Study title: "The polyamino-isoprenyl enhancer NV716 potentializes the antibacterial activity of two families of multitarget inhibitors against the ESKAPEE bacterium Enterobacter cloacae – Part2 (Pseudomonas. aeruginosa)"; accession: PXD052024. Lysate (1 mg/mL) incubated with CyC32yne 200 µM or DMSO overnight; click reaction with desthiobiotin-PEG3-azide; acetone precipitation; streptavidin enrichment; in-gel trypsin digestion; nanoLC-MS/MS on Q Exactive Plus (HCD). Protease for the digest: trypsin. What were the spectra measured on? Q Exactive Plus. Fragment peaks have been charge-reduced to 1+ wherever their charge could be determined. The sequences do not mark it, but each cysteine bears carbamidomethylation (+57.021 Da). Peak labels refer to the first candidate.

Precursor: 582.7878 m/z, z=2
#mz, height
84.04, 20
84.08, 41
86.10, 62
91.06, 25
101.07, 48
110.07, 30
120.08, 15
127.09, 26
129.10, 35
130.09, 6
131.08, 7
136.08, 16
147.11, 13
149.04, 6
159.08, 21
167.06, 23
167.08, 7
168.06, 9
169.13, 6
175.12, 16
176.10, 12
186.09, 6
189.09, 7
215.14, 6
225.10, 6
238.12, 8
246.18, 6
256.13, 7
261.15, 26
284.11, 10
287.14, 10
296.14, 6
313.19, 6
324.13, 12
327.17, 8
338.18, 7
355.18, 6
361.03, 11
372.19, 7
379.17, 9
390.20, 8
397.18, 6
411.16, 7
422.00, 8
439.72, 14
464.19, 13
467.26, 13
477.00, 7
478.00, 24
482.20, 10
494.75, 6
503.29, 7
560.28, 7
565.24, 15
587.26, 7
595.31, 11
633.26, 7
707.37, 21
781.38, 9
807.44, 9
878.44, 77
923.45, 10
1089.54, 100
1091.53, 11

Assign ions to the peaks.
84.04 imm(E-H2O) | 84.08 imm(K-NH3) | 101.07 imm(Q) | 129.10 y_1-H2O | 130.09 y_1-NH3 | 131.08 a_2 | 136.08 imm(Y) | 147.11 y_1 | 159.08 b_2 | 246.18 y_2 | 287.14 b_3 | 439.72 y_7^2+ | 494.75 y_8-H2O^2+ | 595.31 y_5 | 781.38 y_6 | 878.44 y_7

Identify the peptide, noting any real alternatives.
TGQPWGYEVK, 99%

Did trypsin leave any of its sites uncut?
Missed sites: 0.

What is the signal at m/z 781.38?
The peak at m/z 781.38 comes from y_6, that is, the last 6 residues (WGYEVK), charge 1+.

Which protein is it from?
Lytic murein transglycosylase (CAZ10_07170, A0A140SDF5), residues 226 to 235; it is shared, with other genes numbering 7.